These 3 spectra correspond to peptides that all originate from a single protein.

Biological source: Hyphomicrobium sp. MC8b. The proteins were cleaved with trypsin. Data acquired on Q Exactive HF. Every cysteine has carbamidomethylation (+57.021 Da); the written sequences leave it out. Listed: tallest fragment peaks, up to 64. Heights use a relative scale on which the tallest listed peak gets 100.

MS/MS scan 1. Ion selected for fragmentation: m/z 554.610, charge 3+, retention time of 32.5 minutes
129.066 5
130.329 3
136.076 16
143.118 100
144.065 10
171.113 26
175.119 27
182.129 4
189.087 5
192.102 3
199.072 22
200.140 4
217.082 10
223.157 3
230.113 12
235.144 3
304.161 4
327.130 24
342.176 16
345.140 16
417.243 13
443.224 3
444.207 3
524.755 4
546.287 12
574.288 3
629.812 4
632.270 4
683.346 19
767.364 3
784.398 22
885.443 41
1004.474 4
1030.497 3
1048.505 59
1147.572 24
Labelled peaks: [(175.119, "y1 +R"), (304.161, "y2 +E"), (417.243, "y3 +I"), (546.287, "y4 +E"), (683.346, "y5 +H"), (342.176, "y5 2+"), (784.398, "y6 +T"), (885.443, "y7 +T"), (443.224, "y7 2+"), (1048.505, "y8 +Y"), (524.755, "y8 2+"), (1147.572, "y9 +V"), (574.288, "y9 2+"), (171.113, "b2 +AV"), (767.364, "y6-NH3"), (1030.497, "y8-H2O"), (629.812, "y10-NH3 2+"), (143.118, "a2"), (189.087, "int DT-CO"), (199.072, "int DT-H2O"), (217.082, "int DT"), (230.113, "int TQ"), (327.130, "int DTQ-H2O"), (345.140, "int DTQ"), (444.207, "int VDTQ"), (136.076, "imm. Y")]
Top hit: AVDTQVYTTHEIER, probability 99%

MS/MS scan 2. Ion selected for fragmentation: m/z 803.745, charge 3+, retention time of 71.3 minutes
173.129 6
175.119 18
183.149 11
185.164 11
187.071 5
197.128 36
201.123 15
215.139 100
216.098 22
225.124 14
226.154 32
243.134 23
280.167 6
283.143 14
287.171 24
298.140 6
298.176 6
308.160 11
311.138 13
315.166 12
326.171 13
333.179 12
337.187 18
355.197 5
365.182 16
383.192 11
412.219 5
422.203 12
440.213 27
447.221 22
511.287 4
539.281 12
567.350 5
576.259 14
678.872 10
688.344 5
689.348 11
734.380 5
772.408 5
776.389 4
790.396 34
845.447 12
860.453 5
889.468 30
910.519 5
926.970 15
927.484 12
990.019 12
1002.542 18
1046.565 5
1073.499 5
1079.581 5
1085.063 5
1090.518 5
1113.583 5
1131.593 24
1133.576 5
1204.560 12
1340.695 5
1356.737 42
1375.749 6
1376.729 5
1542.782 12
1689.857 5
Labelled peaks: [(333.179, "y3 +GEK"), (447.221, "y4 +N"), (576.259, "y5 +E"), (689.348, "y6 +L"), (790.396, "y7 +T"), (889.468, "y8 +V"), (1002.542, "y9 +I"), (1131.593, "y10 +E"), (1356.737, "y12 +PK"), (678.872, "y12 2+"), (1689.857, "y15 +FGE"), (845.447, "y15 2+"), (926.970, "y16 2+ +Y"), (243.134, "b2 +EL"), (315.166, "y3-H2O"), (1113.583, "y10-H2O"), (225.124, "b2-H2O"), (326.171, "b3-H2O"), (383.192, "b4-H2O"), (440.213, "b5-H2O"), (539.281, "b6-H2O"), (215.139, "a2"), (173.129, "int VT-CO"), (187.071, "int GE"), (201.123, "int VT"), (216.098, "int TGG"), (226.154, "int PK"), (283.143, "int YF-CO"), (311.138, "int YF"), (337.187, "int EPK-H2O"), (355.197, "int EPK"), (412.219, "int GEPK"), (567.350, "int PKEIV")]
Top hit: ELTGGVYFGEPKEIVTLENGEK, probability 99%

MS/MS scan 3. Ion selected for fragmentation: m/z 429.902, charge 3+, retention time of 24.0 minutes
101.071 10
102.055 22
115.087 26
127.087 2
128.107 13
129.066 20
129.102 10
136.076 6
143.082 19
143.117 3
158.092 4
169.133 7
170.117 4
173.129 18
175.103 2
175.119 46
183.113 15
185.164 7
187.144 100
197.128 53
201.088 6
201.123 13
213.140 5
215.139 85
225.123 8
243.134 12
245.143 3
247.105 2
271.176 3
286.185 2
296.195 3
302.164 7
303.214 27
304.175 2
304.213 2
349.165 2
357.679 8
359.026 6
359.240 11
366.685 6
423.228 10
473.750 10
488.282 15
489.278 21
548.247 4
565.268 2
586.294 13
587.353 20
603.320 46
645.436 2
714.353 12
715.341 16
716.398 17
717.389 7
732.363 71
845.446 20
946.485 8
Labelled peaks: [(175.119, "y1 +R"), (303.214, "y2 +K"), (489.278, "y4 +GE"), (245.143, "y4 2+"), (603.320, "y5 +N"), (302.164, "y5 2+"), (732.363, "y6 +E"), (366.685, "y6 2+"), (845.446, "y7 +L"), (423.228, "y7 2+"), (473.750, "y8 2+ +T"), (243.134, "b2 +EI"), (158.092, "y1-NH3"), (286.185, "y2-NH3"), (586.294, "y5-NH3"), (714.353, "y6-H2O"), (715.341, "y6-NH3"), (357.679, "y6-H2O 2+"), (225.123, "b2-H2O"), (102.055, "a1"), (215.139, "a2"), (173.129, "int VT-CO"), (183.113, "int VT-H2O"), (201.123, "int VT")]
Top hit: EIVTLENGEKR, probability 99%

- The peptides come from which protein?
  3-isopropylmalate dehydrogenase (leuB, N0B7P7, Hyphomicrobium denitrificans).

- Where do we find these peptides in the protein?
  ELTGGVYFGEPKEIVTLENGEK (137-158), EIVTLENGEKR (149-159), AVDTQVYTTHEIER (160-173).

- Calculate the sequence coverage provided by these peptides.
  Residues covered: 37; residues in the protein: 371; coverage: 10%.